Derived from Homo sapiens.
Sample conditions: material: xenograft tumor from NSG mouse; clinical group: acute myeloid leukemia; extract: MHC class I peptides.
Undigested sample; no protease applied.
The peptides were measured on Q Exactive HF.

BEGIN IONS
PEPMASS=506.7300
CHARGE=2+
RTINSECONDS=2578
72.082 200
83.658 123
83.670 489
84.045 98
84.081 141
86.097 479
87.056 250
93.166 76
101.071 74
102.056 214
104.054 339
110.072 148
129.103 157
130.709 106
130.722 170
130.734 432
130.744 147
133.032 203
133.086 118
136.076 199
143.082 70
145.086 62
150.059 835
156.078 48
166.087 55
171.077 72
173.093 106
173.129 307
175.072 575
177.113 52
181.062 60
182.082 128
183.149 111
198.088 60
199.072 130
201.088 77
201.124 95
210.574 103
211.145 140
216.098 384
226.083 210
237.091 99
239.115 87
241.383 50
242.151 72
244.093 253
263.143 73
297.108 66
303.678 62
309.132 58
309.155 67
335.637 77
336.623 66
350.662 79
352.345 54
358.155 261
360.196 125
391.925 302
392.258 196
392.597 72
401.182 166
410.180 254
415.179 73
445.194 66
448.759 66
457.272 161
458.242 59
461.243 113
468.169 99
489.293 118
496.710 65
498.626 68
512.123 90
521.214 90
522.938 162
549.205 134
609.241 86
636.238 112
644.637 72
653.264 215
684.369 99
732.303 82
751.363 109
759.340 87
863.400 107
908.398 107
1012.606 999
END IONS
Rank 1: NENGHTPLM
Confidence: 99%
Modifications: none; Chemical formula: C41H65N13O15S; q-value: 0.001; Residues whose order the peaks leave open: N1-E2, N3-H5
Assigned peaks:
84.05	immonium E-H2O
86.10	immonium L/I
87.06	a1
102.06	immonium E
104.05	immonium M
110.07	immonium H
150.06	y1
216.10	a2
226.08	b2-H2O
244.09	b2
263.14	y2
309.13	internal-NGH
360.20	y3
410.18	internal-NGHT
461.24	y4
636.24	b6-NH3
653.26	b6
732.30	b7-H2O
751.36	y7-H2O
863.40	b8